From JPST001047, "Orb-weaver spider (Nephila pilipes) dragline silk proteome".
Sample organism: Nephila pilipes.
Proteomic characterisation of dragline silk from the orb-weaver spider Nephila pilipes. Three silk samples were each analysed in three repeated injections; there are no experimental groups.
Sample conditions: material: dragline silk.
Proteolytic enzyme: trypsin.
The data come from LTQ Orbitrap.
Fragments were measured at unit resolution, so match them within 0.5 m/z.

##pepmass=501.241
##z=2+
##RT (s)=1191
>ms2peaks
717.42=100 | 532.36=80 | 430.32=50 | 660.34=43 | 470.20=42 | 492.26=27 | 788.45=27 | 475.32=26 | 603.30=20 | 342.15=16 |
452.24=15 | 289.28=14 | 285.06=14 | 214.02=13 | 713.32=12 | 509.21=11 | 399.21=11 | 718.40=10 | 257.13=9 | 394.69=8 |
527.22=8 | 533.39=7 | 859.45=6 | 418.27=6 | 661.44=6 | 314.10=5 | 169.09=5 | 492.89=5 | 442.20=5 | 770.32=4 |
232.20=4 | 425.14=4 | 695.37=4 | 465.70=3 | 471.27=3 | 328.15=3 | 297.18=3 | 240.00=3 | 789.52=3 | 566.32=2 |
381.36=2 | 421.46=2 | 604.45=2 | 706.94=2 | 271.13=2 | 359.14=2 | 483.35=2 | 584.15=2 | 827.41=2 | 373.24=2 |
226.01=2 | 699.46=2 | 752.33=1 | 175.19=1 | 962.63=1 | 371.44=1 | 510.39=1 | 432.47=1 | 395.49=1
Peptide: AAAAGGAGGEGGR
ID confidence: 0.99
Calculated monoisotopic mass: 1000.4686 Da; Intensity explained: 93%; Backbone bonds with an ion: 12 of 12; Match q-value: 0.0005; Protein match: Major ampullate spidroin 3C variant 1 (MaSp3C1, A0A8X6USJ2); Cleavage: one end was not made by the enzyme
Marked peaks:
175.19	y1
232.20	y2
289.28	y3
418.27	y4
475.32	y5
532.36	y6
603.30	y7
660.34	y8
717.42	y9
359.14	y9^2
788.45	y10
394.69	y10^2
859.45	y11
430.32	y11^2
465.70	y12^2
214.02	b3
285.06	b4
342.15	b5
399.21	b6
470.20	b7
527.22	b8
584.15	b9
713.32	b10
827.41	b12
271.13	y3-H2O
381.36	b6-H2O
452.24	b7-H2O
509.21	b8-H2O
566.32	b9-H2O
695.37	b10-H2O
752.33	b11-H2O
257.13	a4
314.10	a5
492.26	p-H2O^2
471.27	b7 13C
510.39	b8-H2O 13C
533.39	y6 13C
604.45	y7 13C
661.44	y8 13C
718.40	y9 13C
789.52	y10 13C